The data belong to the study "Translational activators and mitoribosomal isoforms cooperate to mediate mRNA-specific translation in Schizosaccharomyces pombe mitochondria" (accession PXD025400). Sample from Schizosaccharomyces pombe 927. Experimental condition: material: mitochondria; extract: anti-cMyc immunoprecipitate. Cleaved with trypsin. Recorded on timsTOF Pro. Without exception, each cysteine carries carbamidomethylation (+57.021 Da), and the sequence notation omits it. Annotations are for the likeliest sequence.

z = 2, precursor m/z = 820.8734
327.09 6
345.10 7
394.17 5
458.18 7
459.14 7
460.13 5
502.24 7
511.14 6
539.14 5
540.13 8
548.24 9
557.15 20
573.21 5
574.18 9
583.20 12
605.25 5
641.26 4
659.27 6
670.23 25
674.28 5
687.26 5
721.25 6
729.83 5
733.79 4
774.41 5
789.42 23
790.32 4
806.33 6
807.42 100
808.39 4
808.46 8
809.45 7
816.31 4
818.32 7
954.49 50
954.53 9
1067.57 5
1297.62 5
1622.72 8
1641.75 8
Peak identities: 327.09 = b3-NH3, 345.10 = int. DND, 459.14 = b4, 460.13 = int. DNDD, 548.24 = int. PGTYE, 557.15 = b5-NH3, 574.18 = b5, 670.23 = b6-NH3, 687.26 = b6, 789.42 = y7-H2O, 807.42 = y7, 816.31 = b7-H2O, 954.49 = y8, 1067.57 = y9, 1297.62 = y11
Sequences that fit:
#1 NDNDDIFPGTYEIK - 90%
Modified residues: none
Bonds covered: 5 of 13
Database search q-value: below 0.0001
Taxon: Schizosaccharomyces pombe